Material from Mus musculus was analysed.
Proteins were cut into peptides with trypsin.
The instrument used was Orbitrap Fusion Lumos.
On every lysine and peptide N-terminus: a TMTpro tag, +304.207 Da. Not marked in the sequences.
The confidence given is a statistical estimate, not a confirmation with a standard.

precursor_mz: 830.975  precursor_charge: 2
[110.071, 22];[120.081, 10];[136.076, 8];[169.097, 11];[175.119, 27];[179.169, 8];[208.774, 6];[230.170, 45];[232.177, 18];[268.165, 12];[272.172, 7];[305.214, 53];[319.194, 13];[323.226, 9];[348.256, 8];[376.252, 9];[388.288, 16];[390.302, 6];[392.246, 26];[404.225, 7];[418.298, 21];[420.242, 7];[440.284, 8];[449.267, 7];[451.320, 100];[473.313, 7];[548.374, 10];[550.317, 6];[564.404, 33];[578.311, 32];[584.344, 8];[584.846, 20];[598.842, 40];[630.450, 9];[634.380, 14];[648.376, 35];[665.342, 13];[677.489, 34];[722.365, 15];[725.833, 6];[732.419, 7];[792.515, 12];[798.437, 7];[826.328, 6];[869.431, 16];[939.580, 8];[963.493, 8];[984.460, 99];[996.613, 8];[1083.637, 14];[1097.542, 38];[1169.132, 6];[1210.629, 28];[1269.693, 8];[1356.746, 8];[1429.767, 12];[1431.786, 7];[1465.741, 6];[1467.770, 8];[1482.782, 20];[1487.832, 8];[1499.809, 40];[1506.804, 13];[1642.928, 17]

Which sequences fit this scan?
SDAYQDLIK 98%

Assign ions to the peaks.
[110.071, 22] n/a;[120.081, 10] n/a;[136.076, 8] Imm-Y;[169.097, 11] n/a;[175.119, 27] n/a;[179.169, 8] n/a;[208.774, 6] n/a;[230.170, 45] n/a;[232.177, 18] n/a;[268.165, 12] n/a;[272.172, 7] n/a;[305.214, 53] whole tag;[319.194, 13] n/a;[323.226, 9] n/a;[348.256, 8] n/a;[376.252, 9] n/a;[388.288, 16] n/a;[390.302, 6] n/a;[392.246, 26] b1;[404.225, 7] n/a;[418.298, 21] n/a;[420.242, 7] n/a;[440.284, 8] n/a;[449.267, 7] n/a;[451.320, 100] y1;[473.313, 7] n/a;[548.374, 10] n/a;[550.317, 6] a3;[564.404, 33] y2;[578.311, 32] b3;[584.344, 8] n/a;[584.846, 20] n/a;[598.842, 40] n/a;[630.450, 9] n/a;[634.380, 14] n/a;[648.376, 35] n/a;[665.342, 13] n/a;[677.489, 34] y3;[722.365, 15] n/a;[725.833, 6] n/a;[732.419, 7] n/a;[792.515, 12] y4;[798.437, 7] n/a;[826.328, 6] n/a;[869.431, 16] b5;[939.580, 8] n/a;[963.493, 8] n/a;[984.460, 99] b6;[996.613, 8] n/a;[1083.637, 14] y6;[1097.542, 38] b7;[1169.132, 6] n/a;[1210.629, 28] b8;[1269.693, 8] y8;[1356.746, 8] n/a;[1429.767, 12] n/a;[1431.786, 7] n/a;[1465.741, 6] n/a;[1467.770, 8] n/a;[1482.782, 20] n/a;[1487.832, 8] n/a;[1499.809, 40] n/a;[1506.804, 13] n/a;[1642.928, 17] n/a

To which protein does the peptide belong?
Tumor necrosis factor receptor superfamily member 6 (Fas, P25446), residues 280 to 288.

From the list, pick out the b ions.
b1, b3, b5, b6, b7 and b8.

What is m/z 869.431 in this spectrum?
Peak m/z 869.431 -> b5: the first 5 residues (SDAYQ), charge 1+.